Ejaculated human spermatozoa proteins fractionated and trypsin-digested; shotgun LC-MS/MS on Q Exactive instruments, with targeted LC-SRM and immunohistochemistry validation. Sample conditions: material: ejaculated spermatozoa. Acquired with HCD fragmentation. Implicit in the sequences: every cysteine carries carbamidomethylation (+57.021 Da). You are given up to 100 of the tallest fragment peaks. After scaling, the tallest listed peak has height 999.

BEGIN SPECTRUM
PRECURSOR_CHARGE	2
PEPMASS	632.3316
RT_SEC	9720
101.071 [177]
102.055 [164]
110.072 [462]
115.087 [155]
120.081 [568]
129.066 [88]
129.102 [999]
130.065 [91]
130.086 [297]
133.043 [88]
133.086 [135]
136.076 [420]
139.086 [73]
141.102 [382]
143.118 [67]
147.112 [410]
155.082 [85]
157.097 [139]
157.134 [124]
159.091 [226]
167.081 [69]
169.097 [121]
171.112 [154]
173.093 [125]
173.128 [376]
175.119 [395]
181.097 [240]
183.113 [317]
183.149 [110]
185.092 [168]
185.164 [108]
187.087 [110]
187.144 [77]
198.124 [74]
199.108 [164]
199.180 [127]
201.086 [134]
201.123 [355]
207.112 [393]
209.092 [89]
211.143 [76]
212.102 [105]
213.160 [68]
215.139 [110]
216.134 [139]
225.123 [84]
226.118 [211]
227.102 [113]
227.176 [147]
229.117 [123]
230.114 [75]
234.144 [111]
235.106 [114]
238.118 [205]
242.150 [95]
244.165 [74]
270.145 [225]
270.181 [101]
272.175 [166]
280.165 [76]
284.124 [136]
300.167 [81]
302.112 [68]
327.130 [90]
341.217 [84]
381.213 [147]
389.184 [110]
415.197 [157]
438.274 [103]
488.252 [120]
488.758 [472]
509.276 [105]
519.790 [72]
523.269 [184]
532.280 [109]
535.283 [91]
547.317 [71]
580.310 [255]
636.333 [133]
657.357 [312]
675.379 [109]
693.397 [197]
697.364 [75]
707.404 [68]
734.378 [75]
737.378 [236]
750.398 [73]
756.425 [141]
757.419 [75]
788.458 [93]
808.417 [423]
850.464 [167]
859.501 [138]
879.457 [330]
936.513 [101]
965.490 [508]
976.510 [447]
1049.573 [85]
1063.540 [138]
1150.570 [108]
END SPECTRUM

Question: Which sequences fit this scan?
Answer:
1) LSSPADLAQFSK (high)

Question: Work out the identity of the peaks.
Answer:
  101.071 imm. Q
  120.081 imm. F
  129.102 y1-H2O
  130.086 y1-NH3
  147.112 y1
  173.128 a2
  183.113 b2-H2O
  201.123 b2
  216.134 y2-H2O
  234.144 y2
  270.145 b3-H2O
  284.124 PAD internal
  381.213 y3
  488.758 y9++
  509.276 y4
  523.269 y10-H2O++
  532.280 y10++
  580.310 y5
  675.379 y6-H2O
  693.397 y6
  737.378 b8-H2O
  808.417 y7
  879.457 y8
  976.510 y9
  1063.540 y10
  1150.570 y11

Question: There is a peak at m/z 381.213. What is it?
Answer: The peak at m/z 381.213 is y3: the last 3 residues (FSK), charge 1+.

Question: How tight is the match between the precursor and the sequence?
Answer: The m/z should be 632.3326 in theory, so the error is -1.6 ppm.

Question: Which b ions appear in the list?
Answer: b2.

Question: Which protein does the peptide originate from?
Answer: Putative T-complex protein 1 subunit theta-like 1 (CCT8L1P, A6NM43), residues 261 to 272; it is shared, with other genes numbering 1.